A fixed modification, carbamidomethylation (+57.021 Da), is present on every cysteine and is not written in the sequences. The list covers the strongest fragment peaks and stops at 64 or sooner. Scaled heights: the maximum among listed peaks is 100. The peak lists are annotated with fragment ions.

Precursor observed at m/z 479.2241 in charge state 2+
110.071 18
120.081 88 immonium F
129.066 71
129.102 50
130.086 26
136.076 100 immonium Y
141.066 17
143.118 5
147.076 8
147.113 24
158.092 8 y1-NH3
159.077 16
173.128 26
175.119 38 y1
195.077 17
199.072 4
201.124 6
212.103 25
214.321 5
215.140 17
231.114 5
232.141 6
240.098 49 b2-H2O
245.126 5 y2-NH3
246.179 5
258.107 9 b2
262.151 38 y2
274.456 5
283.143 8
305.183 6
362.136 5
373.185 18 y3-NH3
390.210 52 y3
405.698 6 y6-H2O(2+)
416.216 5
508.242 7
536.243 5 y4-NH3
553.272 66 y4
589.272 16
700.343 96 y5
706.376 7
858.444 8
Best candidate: EQFYQSR
Est. probability: 0.99
Formula: C42H60N12O14; Calculated monoisotopic mass: 956.4352 Da; Explained intensity: 58%; Cleavages seen: 5 of 6; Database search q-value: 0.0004; Source protein: Galactokinase (LOC101267552, A0A3Q7EEN4); Position in protein: 465-471; Protein's organism: Solanum lycopersicum; Measured neutral mass: 956.434 Da

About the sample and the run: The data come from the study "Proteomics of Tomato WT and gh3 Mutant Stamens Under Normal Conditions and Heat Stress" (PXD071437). In terms of species, the sample is from Solanum lycopersicum. Conditions of this sample: strain: Micro-Tom; material: stamens from 10 mm floral buds. Protease: trypsin. Data were collected on Q Exactive.